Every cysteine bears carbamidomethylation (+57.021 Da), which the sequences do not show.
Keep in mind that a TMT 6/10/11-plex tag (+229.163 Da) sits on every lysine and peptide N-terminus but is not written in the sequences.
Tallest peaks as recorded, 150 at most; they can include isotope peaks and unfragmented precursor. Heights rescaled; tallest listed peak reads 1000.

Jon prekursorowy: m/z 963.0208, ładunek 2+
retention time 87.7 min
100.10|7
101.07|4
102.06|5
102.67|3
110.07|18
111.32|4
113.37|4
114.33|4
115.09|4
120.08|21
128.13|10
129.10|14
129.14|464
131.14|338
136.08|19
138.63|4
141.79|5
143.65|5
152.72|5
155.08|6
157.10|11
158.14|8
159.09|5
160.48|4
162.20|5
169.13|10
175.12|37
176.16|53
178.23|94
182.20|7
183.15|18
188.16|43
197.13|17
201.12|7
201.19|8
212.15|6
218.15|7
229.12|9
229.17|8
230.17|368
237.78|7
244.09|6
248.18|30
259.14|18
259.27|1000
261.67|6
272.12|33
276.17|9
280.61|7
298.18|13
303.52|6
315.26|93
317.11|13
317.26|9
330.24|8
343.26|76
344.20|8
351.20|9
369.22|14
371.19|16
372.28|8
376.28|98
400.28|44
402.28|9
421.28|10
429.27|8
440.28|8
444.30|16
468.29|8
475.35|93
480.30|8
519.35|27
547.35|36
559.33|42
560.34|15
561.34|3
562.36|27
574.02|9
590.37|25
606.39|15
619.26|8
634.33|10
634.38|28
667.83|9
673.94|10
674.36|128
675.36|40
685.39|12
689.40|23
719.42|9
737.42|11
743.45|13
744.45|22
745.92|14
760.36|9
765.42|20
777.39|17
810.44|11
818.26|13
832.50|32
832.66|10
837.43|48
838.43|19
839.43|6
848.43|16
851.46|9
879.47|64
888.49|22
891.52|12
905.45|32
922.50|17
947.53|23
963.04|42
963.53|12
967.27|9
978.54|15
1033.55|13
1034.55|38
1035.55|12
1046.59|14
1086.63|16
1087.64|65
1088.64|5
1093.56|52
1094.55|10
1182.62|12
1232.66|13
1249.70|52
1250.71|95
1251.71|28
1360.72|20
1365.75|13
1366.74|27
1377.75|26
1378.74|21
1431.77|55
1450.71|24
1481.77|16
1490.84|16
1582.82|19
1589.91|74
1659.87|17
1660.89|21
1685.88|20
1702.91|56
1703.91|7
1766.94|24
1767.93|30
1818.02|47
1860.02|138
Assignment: LGFSMNVDLEDVK (highly likely, 90%)
Molecular formula: C80[13C]8H143N17[15N]2O26S | Precursor error: -5.8 ppm | Intensity explained: 38% | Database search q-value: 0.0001 | Protein match: Homoserine dehydrogenase (hom, P19582) | Protein's organism: Bacillus subtilis | Stretches of unproven order: none
Explained peaks:
129.14 reporter
230.17 whole tag
131.14 reporter
376.28 y1
475.35 y2
315.26 a1
343.26 b1
879.47 b6
1093.56 b8
400.28 b2
963.04 parent²⁺
547.35 b3
832.50 y5
634.38 b4
519.35 a3
590.37 y3
1450.71 b11
947.53 y6
120.08 immonium F
765.42 b5
1582.82 y12
606.39 a4
978.54 b7
1046.59 y7
963.53 parent²⁺ isotope
737.42 a5
128.13 reporter
851.46 a6
719.42 y4
372.28 a2
102.06 immonium E
Likely also present: LTDDYPVFPISAVTR, charge 2, m/z 962.02; its peaks: y1 175.12, y2 276.17, b2 444.30, b3 559.33, b4 674.36, y7 743.45, b5 837.43, b7 1033.55, y10 1086.63, y11 1249.70

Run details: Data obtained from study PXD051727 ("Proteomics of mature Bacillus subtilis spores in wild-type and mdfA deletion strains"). Sample species: Bacillus subtilis PY79. Sample conditions: strain: PY79; material: mature spores; extract: high pH reversed-phase peptide fraction; fraction: 5. The digest was prepared with trypsin. Analysis was carried out on Orbitrap Fusion.